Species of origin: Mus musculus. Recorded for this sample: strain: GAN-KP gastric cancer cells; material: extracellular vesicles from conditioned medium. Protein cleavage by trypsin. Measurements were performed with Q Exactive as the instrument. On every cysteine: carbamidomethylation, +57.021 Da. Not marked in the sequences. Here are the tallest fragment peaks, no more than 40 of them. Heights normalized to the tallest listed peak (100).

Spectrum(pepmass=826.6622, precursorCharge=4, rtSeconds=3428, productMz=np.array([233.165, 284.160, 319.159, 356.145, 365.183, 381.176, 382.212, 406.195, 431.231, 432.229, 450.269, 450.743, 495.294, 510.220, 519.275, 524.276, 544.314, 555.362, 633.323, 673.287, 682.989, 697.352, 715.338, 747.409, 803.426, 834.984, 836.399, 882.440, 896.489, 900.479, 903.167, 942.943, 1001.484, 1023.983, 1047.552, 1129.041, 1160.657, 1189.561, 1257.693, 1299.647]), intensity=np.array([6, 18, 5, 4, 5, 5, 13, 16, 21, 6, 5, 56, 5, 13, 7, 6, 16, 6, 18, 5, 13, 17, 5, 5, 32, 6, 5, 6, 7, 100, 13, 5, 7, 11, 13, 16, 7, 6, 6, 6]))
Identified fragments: y3+ at 319.159 | y4+ at 406.195 | y5+ at 519.275 | y6+ at 633.323 | y8+ at 803.426 | y9+ at 900.479 | y9++ at 450.743 | y10+ at 1047.552 | y10++ at 524.276 | y12+ at 1257.693 | b3+ at 284.160 | b4+ at 431.231 | b5+ at 544.314 | b10+ at 1189.561 | b18++ at 1023.983 | b18+++ at 682.989 | b19+++ at 715.338 | b20++ at 1129.041 | internal-PEE at 356.145 | internal-PGPE at 381.176 | internal-PGIN at 382.212 | internal-PGINL at 495.294 | internal-PGPEE at 510.220 | internal-PGPEEY at 673.287
Rank 1: SPVFLYEDHTGKPGPEEYPLFPGINLSDGK, probability 0.90
Formula: C153H223N35O47
Precursor error: +1.9 ppm
Intensity explained: 79%
Cleavages seen: 13 of 29
Protein: Collagen alpha-1(V) chain (Col5a1, O88207)
Organism: Mus musculus
Precursor neutral mass: 3302.620 Da
Residues whose order the peaks leave open: S1-V3, Y6-T10, G11-Y18, G23-I24, D28-K30